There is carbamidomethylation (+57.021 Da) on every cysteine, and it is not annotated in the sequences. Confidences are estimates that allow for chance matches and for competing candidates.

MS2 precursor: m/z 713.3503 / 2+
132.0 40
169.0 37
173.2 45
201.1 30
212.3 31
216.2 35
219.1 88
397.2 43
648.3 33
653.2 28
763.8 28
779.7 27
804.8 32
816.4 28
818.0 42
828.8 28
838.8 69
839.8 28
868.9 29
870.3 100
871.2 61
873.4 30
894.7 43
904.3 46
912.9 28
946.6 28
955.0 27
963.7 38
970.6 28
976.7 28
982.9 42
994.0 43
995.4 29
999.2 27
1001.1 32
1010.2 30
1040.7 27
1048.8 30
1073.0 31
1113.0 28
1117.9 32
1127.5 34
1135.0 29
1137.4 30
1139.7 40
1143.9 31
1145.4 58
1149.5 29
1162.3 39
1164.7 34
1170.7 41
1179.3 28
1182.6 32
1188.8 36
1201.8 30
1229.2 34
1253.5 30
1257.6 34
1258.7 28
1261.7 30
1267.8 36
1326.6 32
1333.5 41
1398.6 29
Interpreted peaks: y1 = 132.0; y2-H2O = 201.1; b2 = 216.2; y2 = 219.1; b6 = 648.3; b9 = 995.4; y9 = 1040.7
Shortlist:
1. NTGLFDMTDVLSL - 90%
Modified residues: none; Precursor mass error: +0.2 ppm; Intensity explained: 12%; Bond coverage: 6 of 12; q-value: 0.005; From protein: 4-hydroxy-tetrahydrodipicolinate reductase (dapB, P57246); Location: 257-269; Precursor neutral mass: 1424.686 Da; Residues the ladder does not order: N1-T2, G3-L4, F5-D6, M7-D9, V10-L11

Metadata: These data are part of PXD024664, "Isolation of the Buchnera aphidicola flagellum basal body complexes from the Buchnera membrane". The biological material was derived from Buchnera aphidicola str. APS (Acyrthosiphon pisum). Proteolysis: trypsin. Source instrument: Orbitrap Fusion. Fragment masses are of low resolution, good to about 0.5 m/z.